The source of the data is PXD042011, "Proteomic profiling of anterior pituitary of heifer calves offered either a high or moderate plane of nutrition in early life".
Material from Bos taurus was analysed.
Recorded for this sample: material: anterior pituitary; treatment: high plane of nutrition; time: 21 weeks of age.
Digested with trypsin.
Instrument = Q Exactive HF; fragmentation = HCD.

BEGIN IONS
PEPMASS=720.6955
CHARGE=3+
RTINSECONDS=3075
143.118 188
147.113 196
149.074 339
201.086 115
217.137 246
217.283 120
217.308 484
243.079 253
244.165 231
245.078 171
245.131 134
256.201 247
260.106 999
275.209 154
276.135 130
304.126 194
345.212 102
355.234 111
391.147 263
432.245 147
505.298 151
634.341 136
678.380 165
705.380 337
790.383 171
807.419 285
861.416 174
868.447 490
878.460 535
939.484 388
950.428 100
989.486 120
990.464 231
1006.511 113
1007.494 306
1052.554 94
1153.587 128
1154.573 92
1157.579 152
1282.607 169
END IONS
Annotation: {"147.11": "y1+ +K", "244.17": "y2+ +P", "345.21": "y3+ +T", "432.25": "y4+ +S", "678.38": "y6+ +FV", "1006.51": "y9+ +QAE", "1153.59": "y10+ +F", "807.42": "b7+", "878.46": "b8+ +A", "1007.49": "b9+ +E", "1154.57": "b10+ +F", "1282.61": "b11+ +Q", "790.38": "b7-NH3+", "861.42": "b8-NH3+", "989.49": "b9-H2O+", "990.46": "b9-NH3+"}
Rank 1: QPRPQEAAEFQAEFVSTPK
Certainty: very high
Molecular formula: C96H146N26O31
Monoisotopic mass: 2159.0647 Da
Error: -0.0 ppm
Bonds covered: 10 of 18
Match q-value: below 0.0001
Taxon: Bos taurus
Neutral mass: 2159.065 Da
Order not shown by the fragments: Q1-A7, A12-E13, F14-V15
Likely interfering peptide: MQMLEDEDDLAYAETEKK, 3+, precursor 720.32. Ions: b2+ 260.11, y2+ 275.21, b3+ 391.15, y4+ 505.30, y5+ 634.34, y6+ 705.38, y9+ 1052.55